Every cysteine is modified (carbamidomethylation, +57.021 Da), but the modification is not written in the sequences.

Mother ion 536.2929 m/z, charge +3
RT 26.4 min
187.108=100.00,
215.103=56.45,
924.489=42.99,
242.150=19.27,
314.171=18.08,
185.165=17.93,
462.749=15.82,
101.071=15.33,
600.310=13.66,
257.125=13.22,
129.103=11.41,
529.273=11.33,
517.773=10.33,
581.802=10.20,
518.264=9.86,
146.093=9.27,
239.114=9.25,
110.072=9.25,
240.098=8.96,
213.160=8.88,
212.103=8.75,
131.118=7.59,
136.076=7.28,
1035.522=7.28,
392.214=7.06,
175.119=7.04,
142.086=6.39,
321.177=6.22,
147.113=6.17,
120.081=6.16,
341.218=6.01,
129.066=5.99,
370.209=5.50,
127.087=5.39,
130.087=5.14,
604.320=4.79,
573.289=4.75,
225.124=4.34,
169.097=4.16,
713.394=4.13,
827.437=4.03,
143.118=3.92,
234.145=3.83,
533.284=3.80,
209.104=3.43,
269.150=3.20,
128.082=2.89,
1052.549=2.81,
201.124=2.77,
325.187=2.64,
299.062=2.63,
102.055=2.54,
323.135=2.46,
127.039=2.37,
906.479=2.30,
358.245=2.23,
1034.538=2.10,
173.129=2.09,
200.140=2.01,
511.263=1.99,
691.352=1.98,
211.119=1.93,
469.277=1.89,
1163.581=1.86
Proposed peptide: DVVLQQPNIAHASSK (0.99)
Bonds covered: 12 of 14
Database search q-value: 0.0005
Observed mass: 1605.857 Da
Interpreted peaks: 101.07 -> immonium Q, 110.07 -> immonium H, 129.10 -> y1-18, 130.09 -> y1-17, 147.11 -> y1, 185.17 -> VL-28 internal, 187.11 -> a2, 209.10 -> AH internal, 212.10 -> PN internal, 213.16 -> VL internal, 215.10 -> b2, 234.15 -> y2, 242.15 -> LQ internal, 257.13 -> QQ internal, 314.17 -> b3, 321.18 -> y3, 325.19 -> PNI internal, 341.22 -> VLQ internal, 370.21 -> LQQ internal, 392.21 -> y4, 462.75 -> y9(2+), 469.28 -> VLQQ internal, 511.26 -> y5-18, 517.77 -> y10-18(2+), 518.26 -> y10-17(2+), 529.27 -> y5, 533.28 -> PNIAH internal, 581.80 -> y11-18(2+), 600.31 -> y6, 604.32 -> PNIAHA internal, 713.39 -> y7, 827.44 -> y8, 906.48 -> y9-18, 924.49 -> y9, 1034.54 -> y10-18, 1035.52 -> y10-17, 1052.55 -> y10, 1163.58 -> y11-17

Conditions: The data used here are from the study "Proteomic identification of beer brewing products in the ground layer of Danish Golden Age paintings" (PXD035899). Recorded for this sample: material: painting ground layer (canvas). The protease here was trypsin. Fragmentation: HCD; instrument: Q Exactive HF.